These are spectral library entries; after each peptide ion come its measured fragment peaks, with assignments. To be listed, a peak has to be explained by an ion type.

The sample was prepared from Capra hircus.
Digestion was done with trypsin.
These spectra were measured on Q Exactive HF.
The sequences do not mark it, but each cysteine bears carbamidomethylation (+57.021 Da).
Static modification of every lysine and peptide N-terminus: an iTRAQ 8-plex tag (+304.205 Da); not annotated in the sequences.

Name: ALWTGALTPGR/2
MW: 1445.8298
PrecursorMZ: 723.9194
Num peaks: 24
112.087 9 immonium R-NH3
158.093 5 y1-NH3
159.090 17 immonium W
175.119 30 y1
215.115 6 y2-NH3
312.168 44 y3-NH3
329.194 29 y3
343.198 7 internal TGAL
348.252 12 a1
376.246 100 b1
413.216 6 y4-NH3
430.240 9 y4
461.335 9 a2
489.329 32 b2
543.330 8 y5
614.364 5 y6
671.383 20 y7
675.415 12 b3
772.420 26 y8
833.478 11 b5
904.513 17 b6
958.507 39 y9
1017.609 6 b7
1071.597 41 y10
Probability correct: 99%

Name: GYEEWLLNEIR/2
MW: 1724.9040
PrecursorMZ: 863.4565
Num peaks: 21
136.076 25 immonium Y
158.092 14 y1-NH3
159.091 22 immonium W
175.119 58 y1
228.132 11 internal LN
259.092 10 internal EE
288.202 44 y2
357.178 12 internal LNE
362.227 39 b1
497.297 15 a2
525.297 12 b2
644.376 12 y5
654.336 21 b3
755.389 9 a4
757.463 10 y6
783.376 34 b4
943.528 39 y7
969.459 15 b5
1072.576 25 y8
1201.625 17 y9
1421.707 100 b9-NH3
Probability correct: 99%

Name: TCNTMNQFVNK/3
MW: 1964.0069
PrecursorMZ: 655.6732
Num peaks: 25
101.071 29 immonium Q
104.053 67 immonium M
133.043 11 immonium C(cam)
305.209 36 whole tag
390.178 5 internal NQF
406.257 43 b1
451.315 57 y1
538.295 6 a2
565.359 100 y2
647.400 6 y3-NH3
652.336 9 a3
664.426 58 y3
680.330 74 b3
753.385 28 a4
763.369 48 b4-H2O
780.377 5 y10 2+
781.377 84 b4
811.491 21 y4
884.423 13 a5
894.409 10 b5-H2O
912.417 43 b5
922.533 5 y5-NH3
1026.461 35 b6
1137.499 7 b7-NH3
1154.520 23 b7
Probability correct: 99%